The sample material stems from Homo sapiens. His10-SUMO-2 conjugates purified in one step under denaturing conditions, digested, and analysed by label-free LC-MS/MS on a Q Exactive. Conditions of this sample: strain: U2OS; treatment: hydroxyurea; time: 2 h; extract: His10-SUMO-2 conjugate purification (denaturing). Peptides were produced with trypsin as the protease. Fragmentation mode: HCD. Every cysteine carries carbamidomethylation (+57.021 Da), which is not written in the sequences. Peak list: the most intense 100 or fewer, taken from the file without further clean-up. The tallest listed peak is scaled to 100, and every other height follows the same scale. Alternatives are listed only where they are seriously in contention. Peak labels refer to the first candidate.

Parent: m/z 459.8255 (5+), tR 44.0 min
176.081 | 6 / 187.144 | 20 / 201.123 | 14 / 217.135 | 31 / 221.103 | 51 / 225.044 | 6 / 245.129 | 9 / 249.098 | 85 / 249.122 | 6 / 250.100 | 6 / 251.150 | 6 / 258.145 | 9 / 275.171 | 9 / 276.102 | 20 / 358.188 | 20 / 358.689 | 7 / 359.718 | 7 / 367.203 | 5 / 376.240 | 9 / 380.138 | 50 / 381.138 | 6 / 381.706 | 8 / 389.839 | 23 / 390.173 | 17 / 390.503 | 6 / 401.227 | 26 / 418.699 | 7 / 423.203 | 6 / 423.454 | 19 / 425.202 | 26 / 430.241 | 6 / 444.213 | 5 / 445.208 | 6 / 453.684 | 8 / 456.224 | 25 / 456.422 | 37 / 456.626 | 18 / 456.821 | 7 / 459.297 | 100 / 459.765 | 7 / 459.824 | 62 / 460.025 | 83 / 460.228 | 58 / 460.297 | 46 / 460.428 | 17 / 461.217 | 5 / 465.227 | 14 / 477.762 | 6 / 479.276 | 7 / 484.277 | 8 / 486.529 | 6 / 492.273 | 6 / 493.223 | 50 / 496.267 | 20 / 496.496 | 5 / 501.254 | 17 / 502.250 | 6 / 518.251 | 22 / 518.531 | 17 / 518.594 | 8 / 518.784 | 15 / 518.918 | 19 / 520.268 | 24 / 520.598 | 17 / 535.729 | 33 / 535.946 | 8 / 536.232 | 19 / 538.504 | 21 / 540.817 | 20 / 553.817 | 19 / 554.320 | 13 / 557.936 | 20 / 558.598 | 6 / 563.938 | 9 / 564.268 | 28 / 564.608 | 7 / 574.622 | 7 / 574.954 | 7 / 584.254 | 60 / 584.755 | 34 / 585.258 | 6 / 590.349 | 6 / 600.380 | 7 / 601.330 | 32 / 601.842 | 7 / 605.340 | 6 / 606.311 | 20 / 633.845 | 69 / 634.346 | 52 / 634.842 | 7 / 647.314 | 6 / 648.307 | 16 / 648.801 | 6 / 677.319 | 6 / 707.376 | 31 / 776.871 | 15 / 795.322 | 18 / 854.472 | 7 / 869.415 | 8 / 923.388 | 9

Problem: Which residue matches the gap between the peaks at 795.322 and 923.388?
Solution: A gap of 128.066 fits glutamine (Q), residue mass 128.059.

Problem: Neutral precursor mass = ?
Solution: The calculation (m/z − 1.00728) × 5 returns 2294.091 Da.

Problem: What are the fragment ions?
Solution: int(ML-CO) = 217.135, a2 = 221.103, int(ML) = 245.129, b2 = 249.098, b2 13C = 250.100, int(IH) = 251.150, int(SGI) = 258.145, b3 = 380.138, b3 13C = 381.138, y9(3+) = 389.839, y9(3+) 13C = 390.173, b8(2+) = 444.213, y7-NH3(2+) = 453.684, parent-H2O(5+) = 456.224, parent-NH3(5+) = 456.422, parent-NH3(5+) 13C = 456.626, parent(5+) = 459.824, parent(5+) 13C = 460.025, parent(5+) 13C2 = 460.228, parent(5+) 13C3 = 460.428, a4 = 465.227, b4 = 493.223, y13(3+) = 518.251, y4 = 520.268, y8(2+) = 535.729, y8(2+) 13C = 536.232, y14(3+) = 563.938, y9(2+) = 584.254, y9(2+) 13C = 584.755, y9(2+) 13C2 = 585.258, b5 = 606.311, y10(2+) = 648.307, y13(2+) = 776.871, y6 = 795.322, b8-H2O = 869.415, y7 = 923.388

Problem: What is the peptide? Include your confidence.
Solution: [-17.0265]-QHMLIHSGIKPFQCDRCGK (99%)

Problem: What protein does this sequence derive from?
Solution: Zinc finger and BTB domain-containing protein 44 (ZBTB44, Q8NCP5), residues 416 to 434.

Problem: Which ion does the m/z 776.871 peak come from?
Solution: What appears at m/z 776.871 is y13(2+), namely the last 13 residues (SGIKPFQCDRCGK), charge 2+.

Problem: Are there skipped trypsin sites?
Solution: The missed-cleavage count is 1, with no cut after R16.